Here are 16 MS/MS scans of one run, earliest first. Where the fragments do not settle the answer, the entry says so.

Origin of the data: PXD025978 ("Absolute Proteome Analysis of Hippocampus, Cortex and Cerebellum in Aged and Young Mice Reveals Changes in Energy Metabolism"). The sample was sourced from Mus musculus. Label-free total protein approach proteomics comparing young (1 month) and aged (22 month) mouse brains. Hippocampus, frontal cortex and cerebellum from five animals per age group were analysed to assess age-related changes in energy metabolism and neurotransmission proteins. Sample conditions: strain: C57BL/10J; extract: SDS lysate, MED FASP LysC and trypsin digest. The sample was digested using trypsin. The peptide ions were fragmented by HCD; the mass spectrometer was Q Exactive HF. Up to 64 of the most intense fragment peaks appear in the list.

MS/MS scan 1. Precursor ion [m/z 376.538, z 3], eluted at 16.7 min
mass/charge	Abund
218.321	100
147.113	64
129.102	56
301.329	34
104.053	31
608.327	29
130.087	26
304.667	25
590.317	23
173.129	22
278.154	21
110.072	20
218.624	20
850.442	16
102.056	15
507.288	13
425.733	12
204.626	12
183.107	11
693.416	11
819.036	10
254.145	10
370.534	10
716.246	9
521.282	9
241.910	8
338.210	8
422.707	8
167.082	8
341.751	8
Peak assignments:
147.113 → y1 +K
278.154 → y2 +M
183.107 → b3^2+ +HRA
218.624 → b4^2+ +A
507.288 → b5 +A
254.145 → b5^2+
608.327 → b6 +T
304.667 → b6^2+
850.442 → b8 +IE
425.733 → b8^2+
129.102 → y1-18
130.087 → y1-17
590.317 → b6-18
370.534 → p-18^3+
102.056 → imm. E
104.053 → imm. M
110.072 → imm. H
Matches:
1. HRAAATIEMK (secure)
Elemental formula: C47H82N16O14S
Theoretical neutral mass: 1126.5917 Da
Stretches of unproven order: H1-A3, I7-E8

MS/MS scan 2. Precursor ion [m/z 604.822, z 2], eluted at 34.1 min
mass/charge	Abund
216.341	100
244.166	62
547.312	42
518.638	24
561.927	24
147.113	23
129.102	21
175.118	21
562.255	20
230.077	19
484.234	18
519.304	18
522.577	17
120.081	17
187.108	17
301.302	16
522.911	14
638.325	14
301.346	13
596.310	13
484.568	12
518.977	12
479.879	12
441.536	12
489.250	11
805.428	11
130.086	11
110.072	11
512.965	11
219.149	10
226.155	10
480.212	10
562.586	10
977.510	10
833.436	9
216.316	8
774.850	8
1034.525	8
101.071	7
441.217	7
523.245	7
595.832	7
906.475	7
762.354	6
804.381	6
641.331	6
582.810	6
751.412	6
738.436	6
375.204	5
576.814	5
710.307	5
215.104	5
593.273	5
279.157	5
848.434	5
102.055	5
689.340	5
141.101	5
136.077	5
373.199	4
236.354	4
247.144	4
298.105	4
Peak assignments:
175.118 → y1 +R
638.325 → y5
751.412 → y6 +L
547.312 → y9^2+ +VSR
215.104 → b2 +DV
805.428 → b7
906.475 → b8 +T
1034.525 → b9 +Q
977.510 → y8-17
441.217 → b4-17
187.108 → a2
596.310 → p-17^2+
101.071 → imm. Q
136.077 → imm. Y
Matches:
1. DVSRLAYTQR (secure)
Elemental formula: C51H85N17O17
Theoretical neutral mass: 1207.6309 Da
Stretches of unproven order: S3-R4, A6-Y7

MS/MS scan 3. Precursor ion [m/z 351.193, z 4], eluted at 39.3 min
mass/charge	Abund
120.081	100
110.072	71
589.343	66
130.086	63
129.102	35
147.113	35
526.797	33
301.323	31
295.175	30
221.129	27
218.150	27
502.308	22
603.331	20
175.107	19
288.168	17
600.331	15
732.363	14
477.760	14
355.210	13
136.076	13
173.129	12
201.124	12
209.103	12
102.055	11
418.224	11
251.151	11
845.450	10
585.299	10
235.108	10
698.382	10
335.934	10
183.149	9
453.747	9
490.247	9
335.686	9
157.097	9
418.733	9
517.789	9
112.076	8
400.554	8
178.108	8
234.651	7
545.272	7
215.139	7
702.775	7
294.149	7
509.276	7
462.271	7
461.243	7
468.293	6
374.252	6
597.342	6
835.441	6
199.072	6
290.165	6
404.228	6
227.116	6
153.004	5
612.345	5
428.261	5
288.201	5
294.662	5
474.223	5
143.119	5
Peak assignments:
147.113 → y1 +K
218.150 → y2 +A
355.210 → y3 +H
178.108 → y3^2+
468.293 → y4 +L
234.651 → y4^2+
597.342 → y5 +E
462.271 → y8^2+ +RGL
526.797 → y9^2+ +E
600.331 → y10^2+ +F
400.554 → y10^3+
129.102 → y1-18
130.086 → y1-17
201.124 → y2-17
290.165 → y5-18^2+
517.789 → y9-18^2+
175.107 → a2
209.103 → internal-HA
251.151 → internal-LH
102.055 → imm. E
110.072 → imm. H
120.081 → imm. F
Matches:
1. TTFERGLELHAK (secure)
Elemental formula: C62H100N18O19
Theoretical neutral mass: 1400.7412 Da
Stretches of unproven order: R5-L7

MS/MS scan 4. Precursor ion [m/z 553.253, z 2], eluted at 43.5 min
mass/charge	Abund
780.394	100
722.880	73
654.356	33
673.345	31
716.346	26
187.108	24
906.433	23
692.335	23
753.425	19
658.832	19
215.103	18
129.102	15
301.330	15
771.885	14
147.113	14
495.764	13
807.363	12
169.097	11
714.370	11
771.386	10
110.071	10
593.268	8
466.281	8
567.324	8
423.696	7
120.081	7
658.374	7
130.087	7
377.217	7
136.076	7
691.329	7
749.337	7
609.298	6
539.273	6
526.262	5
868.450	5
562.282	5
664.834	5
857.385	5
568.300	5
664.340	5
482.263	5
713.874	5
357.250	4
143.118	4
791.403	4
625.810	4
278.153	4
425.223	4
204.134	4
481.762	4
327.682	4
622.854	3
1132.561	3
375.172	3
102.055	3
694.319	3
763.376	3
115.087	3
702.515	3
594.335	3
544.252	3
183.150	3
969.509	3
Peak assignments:
147.113 → y1 +K
278.153 → y2 +M
425.223 → y3 +F
562.282 → y4 +H
691.329 → y5 +E
129.102 → y1-18
130.087 → y1-17
102.055 → a1
544.252 → p-18^2+
110.071 → imm. H
120.081 → imm. F
Matches:
1. EDAVEHFMK (probable)
Elemental formula: C48H72N12O16S
Theoretical neutral mass: 1104.4910 Da
Stretches of unproven order: E1-V4
Probably co-isolated: VDVGRYTDVSTRYK, 3+, precursor 553.62. Ions: b2 215.103, y3 466.281, y4 567.324, y5 654.356, y6 753.425, b7 791.403, y7 868.450, b8 906.433, y9 1132.561

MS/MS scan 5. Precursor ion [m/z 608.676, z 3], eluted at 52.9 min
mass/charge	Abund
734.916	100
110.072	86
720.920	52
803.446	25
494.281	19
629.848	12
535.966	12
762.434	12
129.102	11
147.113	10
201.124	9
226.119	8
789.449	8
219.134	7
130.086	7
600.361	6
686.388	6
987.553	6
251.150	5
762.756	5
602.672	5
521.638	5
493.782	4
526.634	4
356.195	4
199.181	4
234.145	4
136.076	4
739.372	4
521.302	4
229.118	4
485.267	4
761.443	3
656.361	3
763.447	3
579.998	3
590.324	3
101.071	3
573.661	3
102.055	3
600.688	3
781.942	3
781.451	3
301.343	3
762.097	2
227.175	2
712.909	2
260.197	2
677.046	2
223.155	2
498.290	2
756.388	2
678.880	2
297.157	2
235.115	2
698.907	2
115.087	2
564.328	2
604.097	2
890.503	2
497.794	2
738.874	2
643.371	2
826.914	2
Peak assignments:
219.134 → y2 +LS
356.195 → y3 +H
227.175 → b2 +II
497.794 → b8^2+
629.848 → b10^2+ +YT
734.916 → b12^2+ +PI
803.446 → b13^2+ +H
201.124 → y2-18
199.181 → a2
602.672 → p-18^3+
223.155 → internal-IH-28
251.150 → internal-IH
101.071 → imm. Q
102.055 → imm. E
110.072 → imm. H
136.076 → imm. Y
Matches:
1. IIQTRRPEYTPIHLS (probable)
Elemental formula: C82H134N24O23
Theoretical neutral mass: 1823.0054 Da
Stretches of unproven order: Q3-E8, Y9-T10, P11-I12, L14-S15

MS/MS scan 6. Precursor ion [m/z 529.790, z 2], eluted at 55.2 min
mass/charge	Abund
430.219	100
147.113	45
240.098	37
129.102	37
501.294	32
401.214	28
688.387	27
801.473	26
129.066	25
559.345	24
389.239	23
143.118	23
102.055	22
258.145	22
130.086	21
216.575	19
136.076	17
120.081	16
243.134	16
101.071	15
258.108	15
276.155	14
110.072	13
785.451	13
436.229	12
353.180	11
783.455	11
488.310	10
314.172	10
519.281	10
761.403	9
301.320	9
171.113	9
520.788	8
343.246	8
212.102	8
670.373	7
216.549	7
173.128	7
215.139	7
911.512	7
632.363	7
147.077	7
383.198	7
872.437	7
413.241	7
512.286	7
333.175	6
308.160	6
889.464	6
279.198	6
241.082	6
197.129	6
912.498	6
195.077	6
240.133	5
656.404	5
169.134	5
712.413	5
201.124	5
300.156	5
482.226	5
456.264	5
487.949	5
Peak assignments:
147.113 → y1 +K
276.155 → y2 +E
389.239 → y3 +L
488.310 → y4 +V
559.345 → y5 +A
688.387 → y6 +E
801.473 → y7 +L
258.108 → b2 +EQ
129.102 → y1-18
130.086 → y1-17
258.145 → y2-18
670.373 → y6-18
783.455 → y7-18
911.512 → y8-18
912.498 → y8-17
456.264 → y8-18^2+
240.098 → b2-18
241.082 → b2-17
353.180 → b3-18
482.226 → b4-18
102.055 → a1
520.788 → p-18^2+
300.156 → internal-EAV
314.172 → internal-LEA
413.241 → internal-LEAV
101.071 → imm. Q
Matches:
1. EQLEAVLEK (secure)
Elemental formula: C46H79N11O17
Theoretical neutral mass: 1057.5655 Da
Stretches of unproven order: E1-Q2
Probably co-isolated: GIQEIADSVK, 2+, precursor 530.29. Ions: b2 171.113, y5 519.281, y6 632.363, y7 761.403, y8 889.464

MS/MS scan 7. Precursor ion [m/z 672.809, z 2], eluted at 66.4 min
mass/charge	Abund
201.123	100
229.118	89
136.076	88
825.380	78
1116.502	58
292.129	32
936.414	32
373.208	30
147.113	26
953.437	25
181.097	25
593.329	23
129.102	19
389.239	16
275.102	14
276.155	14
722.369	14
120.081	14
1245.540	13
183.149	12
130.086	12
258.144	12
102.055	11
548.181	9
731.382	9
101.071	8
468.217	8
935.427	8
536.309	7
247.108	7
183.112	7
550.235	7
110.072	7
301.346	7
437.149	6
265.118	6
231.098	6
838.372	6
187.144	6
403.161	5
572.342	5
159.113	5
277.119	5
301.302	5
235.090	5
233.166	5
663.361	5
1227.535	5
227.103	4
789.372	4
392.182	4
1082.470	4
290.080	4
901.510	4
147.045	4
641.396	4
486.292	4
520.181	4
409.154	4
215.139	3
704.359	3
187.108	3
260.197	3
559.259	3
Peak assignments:
147.113 → y1 +K
276.155 → y2 +E
389.239 → y3 +L
536.309 → y4 +F
593.329 → y5 +G
722.369 → y6 +E
825.380 → y7 +C
953.437 → y8 +Q
1116.502 → y9 +Y
1245.540 → y10 +E
229.118 → b2 +VE
392.182 → b3 +Y
129.102 → y1-18
130.086 → y1-17
258.144 → y2-18
704.359 → y6-18
935.427 → y8-18
936.414 → y8-17
468.217 → y8-18^2+
1227.535 → y10-18
201.123 → a2
290.080 → internal-CEG
292.129 → internal-YQ
437.149 → internal-CEGF
101.071 → imm. Q
102.055 → imm. E
120.081 → imm. F
136.076 → imm. Y
Matches:
1. VEYQCEGFLEK (secure)
Elemental formula: C60H89N13O20S
Theoretical neutral mass: 1343.6068 Da
Stretches of unproven order: none

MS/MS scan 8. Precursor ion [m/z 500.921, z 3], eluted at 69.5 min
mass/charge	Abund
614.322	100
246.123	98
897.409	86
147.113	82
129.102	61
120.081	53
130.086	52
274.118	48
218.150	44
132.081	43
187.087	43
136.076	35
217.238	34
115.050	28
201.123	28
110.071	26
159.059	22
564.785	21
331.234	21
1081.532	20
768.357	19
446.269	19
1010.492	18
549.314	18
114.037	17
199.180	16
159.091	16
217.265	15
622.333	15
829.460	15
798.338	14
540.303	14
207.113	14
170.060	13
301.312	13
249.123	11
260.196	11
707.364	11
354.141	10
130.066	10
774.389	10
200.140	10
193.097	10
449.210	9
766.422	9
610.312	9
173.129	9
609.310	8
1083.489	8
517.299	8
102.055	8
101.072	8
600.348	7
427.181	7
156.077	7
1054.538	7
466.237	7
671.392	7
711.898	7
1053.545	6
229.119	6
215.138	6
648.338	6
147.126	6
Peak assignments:
147.113 → y1 +K
218.150 → y2 +A
331.234 → y3 +I
517.299 → y5 +AD
564.785 → y9^2+
614.322 → y10^2+ +V
707.364 → y11^2+ +W
274.118 → b2 +SW
129.102 → y1-18
130.086 → y1-17
200.140 → y2-18
201.123 → y2-17
246.123 → a2
229.119 → internal-VE
102.055 → imm. E
136.076 → imm. Y
159.091 → imm. W
Matches:
1. SWVERYYADIAK (secure)
Elemental formula: C70H101N17O20
Theoretical neutral mass: 1499.7409 Da
Stretches of unproven order: E4-Y7, A8-D9

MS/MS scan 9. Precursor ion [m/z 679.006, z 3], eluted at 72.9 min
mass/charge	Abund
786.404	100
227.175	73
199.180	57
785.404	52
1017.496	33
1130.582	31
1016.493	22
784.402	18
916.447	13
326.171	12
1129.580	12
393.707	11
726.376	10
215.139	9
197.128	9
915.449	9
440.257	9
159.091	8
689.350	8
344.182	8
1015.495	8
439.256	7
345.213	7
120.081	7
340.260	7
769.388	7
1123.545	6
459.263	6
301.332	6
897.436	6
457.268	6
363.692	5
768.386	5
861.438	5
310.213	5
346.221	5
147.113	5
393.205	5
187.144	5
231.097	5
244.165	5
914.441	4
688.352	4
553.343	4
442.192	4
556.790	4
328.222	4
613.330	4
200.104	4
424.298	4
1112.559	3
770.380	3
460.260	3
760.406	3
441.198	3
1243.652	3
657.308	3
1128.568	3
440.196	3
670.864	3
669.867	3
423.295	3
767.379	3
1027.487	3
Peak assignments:
147.113 → y1 +K
244.165 → y2 +P
726.376 → y7
363.692 → y7^2+
1027.487 → y9 +DW
760.406 → b6
1123.545 → b9 +FTD
120.081 → imm. F
159.091 → imm. W
Matches:
1. TVRQFQFTDWPEQGAPK (probable)
Elemental formula: C93H135N25O27
Theoretical neutral mass: 2033.9959 Da
Stretches of unproven order: T1-Q6, F7-T8, P11-A15

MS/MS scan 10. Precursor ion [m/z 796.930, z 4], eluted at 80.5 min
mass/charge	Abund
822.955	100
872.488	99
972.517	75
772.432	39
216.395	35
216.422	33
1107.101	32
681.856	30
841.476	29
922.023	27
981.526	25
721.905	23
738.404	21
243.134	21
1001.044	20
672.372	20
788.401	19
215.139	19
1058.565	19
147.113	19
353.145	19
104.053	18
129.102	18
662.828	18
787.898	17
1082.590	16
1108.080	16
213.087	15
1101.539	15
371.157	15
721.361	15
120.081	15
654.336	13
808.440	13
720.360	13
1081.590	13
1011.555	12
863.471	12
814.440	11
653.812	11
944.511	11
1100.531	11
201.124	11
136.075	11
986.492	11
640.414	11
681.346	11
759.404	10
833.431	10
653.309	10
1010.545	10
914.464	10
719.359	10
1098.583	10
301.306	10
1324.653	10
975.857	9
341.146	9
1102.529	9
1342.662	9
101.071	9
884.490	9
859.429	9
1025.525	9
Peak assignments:
147.113 → y1 +K
672.372 → y12^2+
721.905 → y13^2+ +V
772.432 → y14^2+ +T
822.955 → y15^2+ +T
872.488 → y16^2+ +V
922.023 → y17^2+ +V
1001.044 → y19^2+ +GT
1058.565 → y20^2+ +D
1107.101 → y21^2+ +P
738.404 → y21^3+
981.526 → y27^3+
243.134 → b2 +IE
841.476 → b7
972.517 → b8 +M
1342.662 → b12
129.102 → y1-18
814.440 → y15-17^2+
1098.583 → y21-17^2+
1324.653 → b12-18
662.828 → b12-18^2+
215.139 → a2
201.124 → internal-TV
213.087 → internal-PD
371.157 → internal-PDGT
101.071 → imm. Q
104.053 → imm. M
Matches:
1. IELDRTIMPDGTVVTTVTTVQSRPRVDGK (probable)
Elemental formula: C135H234N40O46S
Theoretical neutral mass: 3183.6922 Da
Stretches of unproven order: I1-E2, L3-I7, G11-T12, T18-G28

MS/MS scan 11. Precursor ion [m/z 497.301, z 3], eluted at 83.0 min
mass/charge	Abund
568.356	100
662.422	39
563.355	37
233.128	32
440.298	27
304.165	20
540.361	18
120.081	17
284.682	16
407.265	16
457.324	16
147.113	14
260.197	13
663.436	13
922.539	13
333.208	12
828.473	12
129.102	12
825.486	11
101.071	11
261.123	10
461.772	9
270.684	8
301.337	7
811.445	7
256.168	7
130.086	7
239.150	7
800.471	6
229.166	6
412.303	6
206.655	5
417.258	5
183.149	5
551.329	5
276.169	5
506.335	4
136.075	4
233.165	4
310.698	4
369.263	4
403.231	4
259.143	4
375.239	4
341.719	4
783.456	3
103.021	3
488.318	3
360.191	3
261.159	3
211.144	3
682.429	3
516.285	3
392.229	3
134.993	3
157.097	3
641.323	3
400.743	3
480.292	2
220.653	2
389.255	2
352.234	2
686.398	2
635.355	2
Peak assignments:
147.113 → y1 +K
260.197 → y2 +L
407.265 → y3 +F
506.335 → y4 +V
563.355 → y5 +G
662.422 → y6 +V
825.486 → y7 +Y
922.539 → y8 +P
461.772 → y8^2+
369.263 → b3 +VRL
440.298 → b4 +A
220.653 → b4^2+
568.356 → b5 +Q
284.682 → b5^2+
333.208 → b6^2+ +P
828.473 → b7 +Y
129.102 → y1-18
130.086 → y1-17
389.255 → y3-18
239.150 → b2-17
120.081 → b2-17^2+
352.234 → b3-17
551.329 → b5-17
276.169 → b5-17^2+
811.445 → b7-17
412.303 → a4
540.361 → a5
157.097 → internal-VG
233.128 → internal-PY-28
233.165 → internal-FL-28
261.123 → internal-PY
261.159 → internal-FL
304.165 → internal-GVF
360.191 → internal-PYV
403.231 → internal-VGVF
516.285 → internal-PYVGV
101.071 → imm. Q
136.075 → imm. Y
Matches:
1. VRLAQPYVGVFLK (secure)
Elemental formula: C72H116N18O16
Theoretical neutral mass: 1488.8817 Da
Stretches of unproven order: V1-L3

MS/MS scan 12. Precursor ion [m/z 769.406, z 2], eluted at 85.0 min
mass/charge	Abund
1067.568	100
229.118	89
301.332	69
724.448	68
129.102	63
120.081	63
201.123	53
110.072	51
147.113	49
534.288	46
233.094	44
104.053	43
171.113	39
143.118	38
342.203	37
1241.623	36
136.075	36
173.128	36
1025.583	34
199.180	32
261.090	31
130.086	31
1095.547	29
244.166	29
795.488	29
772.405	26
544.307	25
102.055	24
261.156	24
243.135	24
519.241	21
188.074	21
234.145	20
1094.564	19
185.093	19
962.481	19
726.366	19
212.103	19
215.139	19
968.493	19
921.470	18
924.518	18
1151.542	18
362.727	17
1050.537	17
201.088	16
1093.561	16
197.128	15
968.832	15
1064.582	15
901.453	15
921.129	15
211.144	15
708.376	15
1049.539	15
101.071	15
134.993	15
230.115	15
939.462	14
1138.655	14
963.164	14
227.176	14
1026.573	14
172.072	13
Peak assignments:
147.113 → y1 +K
234.145 → y2 +S
1067.568 → y9
534.288 → y9^2+
229.118 → b2 +DL
342.203 → b3 +I
129.102 → y1-18
130.086 → y1-17
1050.537 → y9-17
201.123 → a2
102.055 → imm. E
104.053 → imm. M
120.081 → imm. F
Matches:
1. DLIEGNRVM(+15.99)IFSK (uncertain)
2. DLLEPGCSVLLNHK (outside chance)

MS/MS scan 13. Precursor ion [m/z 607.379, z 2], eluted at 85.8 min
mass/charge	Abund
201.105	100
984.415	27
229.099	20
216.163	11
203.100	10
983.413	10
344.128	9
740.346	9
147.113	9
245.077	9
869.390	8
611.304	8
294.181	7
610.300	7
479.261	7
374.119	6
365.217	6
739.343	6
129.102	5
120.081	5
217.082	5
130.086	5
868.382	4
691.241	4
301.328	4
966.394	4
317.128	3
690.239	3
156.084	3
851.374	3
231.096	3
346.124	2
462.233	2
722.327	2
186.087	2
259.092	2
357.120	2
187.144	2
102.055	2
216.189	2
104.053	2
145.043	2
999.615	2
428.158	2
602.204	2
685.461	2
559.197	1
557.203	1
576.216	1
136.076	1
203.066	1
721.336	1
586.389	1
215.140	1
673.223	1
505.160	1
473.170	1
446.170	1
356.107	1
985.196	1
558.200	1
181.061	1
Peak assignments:
147.113 → y1 +K
586.389 → y5
685.461 → y6 +V
999.615 → y9 +NSL
215.140 → b2 +IT
129.102 → y1-18
130.086 → y1-17
187.144 → a2
Matches:
1. ITNSLVLNVIK (probable)
Elemental formula: C55H100N14O16
Theoretical neutral mass: 1212.7442 Da
Stretches of unproven order: I1-T2, N3-L5, L7-I10

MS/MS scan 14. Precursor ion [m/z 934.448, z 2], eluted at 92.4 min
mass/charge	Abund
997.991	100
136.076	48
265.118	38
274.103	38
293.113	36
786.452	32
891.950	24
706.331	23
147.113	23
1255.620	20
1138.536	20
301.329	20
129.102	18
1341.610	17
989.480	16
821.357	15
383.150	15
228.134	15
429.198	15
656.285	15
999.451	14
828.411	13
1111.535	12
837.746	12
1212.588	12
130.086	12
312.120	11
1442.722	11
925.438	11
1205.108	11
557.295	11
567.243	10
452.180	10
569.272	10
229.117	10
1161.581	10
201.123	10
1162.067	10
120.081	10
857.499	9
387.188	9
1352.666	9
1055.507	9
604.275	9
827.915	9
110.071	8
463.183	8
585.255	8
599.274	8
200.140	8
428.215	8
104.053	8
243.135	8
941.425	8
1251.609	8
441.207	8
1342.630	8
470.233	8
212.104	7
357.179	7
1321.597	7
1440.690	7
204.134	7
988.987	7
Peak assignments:
147.113 → y1 +K
452.180 → y4 +CSD
941.425 → y9
1111.535 → y11 +LG
1212.588 → y12 +T
1341.610 → y13 +E
1440.690 → y14 +V
228.134 → b2 +NL
357.179 → b3 +E
428.215 → b4 +A
129.102 → y1-18
130.086 → y1-17
200.140 → a2
925.438 → p-18^2+
Matches:
1. NLEAVETLGSTSTICSDK (secure)
Elemental formula: C76H130N20O32S
Theoretical neutral mass: 1866.8881 Da
Stretches of unproven order: N1-L2, L8-G9, S10-I14, C15-D17

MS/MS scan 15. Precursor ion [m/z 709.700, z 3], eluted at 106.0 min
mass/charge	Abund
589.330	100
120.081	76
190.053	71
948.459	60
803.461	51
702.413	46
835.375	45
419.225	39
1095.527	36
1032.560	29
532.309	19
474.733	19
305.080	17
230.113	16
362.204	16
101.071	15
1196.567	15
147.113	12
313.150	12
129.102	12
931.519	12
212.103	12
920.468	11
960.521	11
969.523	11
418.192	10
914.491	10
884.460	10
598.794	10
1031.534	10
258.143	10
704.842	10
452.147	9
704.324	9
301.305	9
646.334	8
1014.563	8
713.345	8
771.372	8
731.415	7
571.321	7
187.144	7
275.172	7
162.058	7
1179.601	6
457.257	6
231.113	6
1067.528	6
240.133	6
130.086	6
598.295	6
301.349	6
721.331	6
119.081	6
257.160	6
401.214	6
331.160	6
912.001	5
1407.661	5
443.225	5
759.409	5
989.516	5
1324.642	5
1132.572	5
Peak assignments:
147.113 → y1 +K
275.172 → y2 +Q
362.204 → y3 +S
419.225 → y4 +G
532.309 → y5 +L
589.330 → y6 +G
702.413 → y7 +L
803.461 → y8 +T
931.519 → y9 +Q
1032.560 → y10 +T
969.523 → y17^2+
190.053 → b1 +(+42.01)-M(+15.99)
305.080 → b2 +D
452.147 → b3 +F
721.331 → b5 +LR
835.375 → b6 +N
418.192 → b6^2+
948.459 → b7 +L
474.733 → b7^2+
1095.527 → b8 +F
1196.567 → b9 +T
598.794 → b9^2+
1324.642 → b10 +Q
713.345 → b11^2+ +T
129.102 → y1-18
130.086 → y1-17
257.160 → y2-18
258.143 → y2-17
401.214 → y4-18
571.321 → y6-18
914.491 → y9-17
457.257 → y9-18^2+
1014.563 → y10-18
960.521 → y17-18^2+
884.460 → b7-64
1031.534 → b8-64
1132.572 → b9-64
1407.661 → b11-18
162.058 → a1
920.468 → a7
1067.528 → a8
212.103 → internal-TQ-18
230.113 → internal-TQ
313.150 → internal-TQT-18
331.160 → internal-TQT
101.071 → imm. Q
120.081 → imm. F
Matches:
1. (+42.01)-M(+15.99)DFLRNLFTQTLGLGSQK (secure)
Elemental formula: C94H151N25O29S
Theoretical neutral mass: 2126.0830 Da
Stretches of unproven order: L4-R5

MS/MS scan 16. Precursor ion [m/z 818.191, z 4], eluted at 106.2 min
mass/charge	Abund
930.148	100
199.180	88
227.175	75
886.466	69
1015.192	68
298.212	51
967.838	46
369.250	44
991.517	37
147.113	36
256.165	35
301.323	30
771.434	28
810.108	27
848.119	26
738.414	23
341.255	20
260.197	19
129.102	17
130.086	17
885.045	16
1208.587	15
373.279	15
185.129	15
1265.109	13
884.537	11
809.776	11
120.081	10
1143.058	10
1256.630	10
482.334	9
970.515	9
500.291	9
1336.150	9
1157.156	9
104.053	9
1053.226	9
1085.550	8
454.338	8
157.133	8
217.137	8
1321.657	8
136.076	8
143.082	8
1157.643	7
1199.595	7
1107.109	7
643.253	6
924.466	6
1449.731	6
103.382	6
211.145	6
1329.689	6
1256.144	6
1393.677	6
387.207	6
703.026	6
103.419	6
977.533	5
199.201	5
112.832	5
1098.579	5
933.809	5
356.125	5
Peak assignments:
147.113 → y1 +K
260.197 → y2 +L
373.279 → y3 +L
884.537 → y17^2+
1107.109 → y22^2+
738.414 → y22^3+
771.434 → y23^3+ +V
809.776 → y24^3+ +D
848.119 → y25^3+ +D
886.466 → y26^3+ +D
930.148 → y27^3+ +M
967.838 → y28^3+ +L
991.517 → y29^3+ +A
1015.192 → y30^3+ +A
227.175 → b2 +LL
298.212 → b3 +A
369.250 → b4 +A
482.334 → b5 +L
129.102 → y1-18
130.086 → y1-17
199.180 → a2
341.255 → a4
454.338 → a5
143.082 → internal-AA
157.133 → internal-LA-28
185.129 → internal-LA
256.165 → internal-LAA
387.207 → internal-AALM
104.053 → imm. M
810.108 → y24^3+ isotope
885.045 → y17^2+ isotope
Matches:
1. LLAALMDDDVGSGEDLLRAARTLAGAVSDLLK (probable)
Elemental formula: C140H241N39O48S
Theoretical neutral mass: 3268.7337 Da
Stretches of unproven order: G11-D15, L16-D29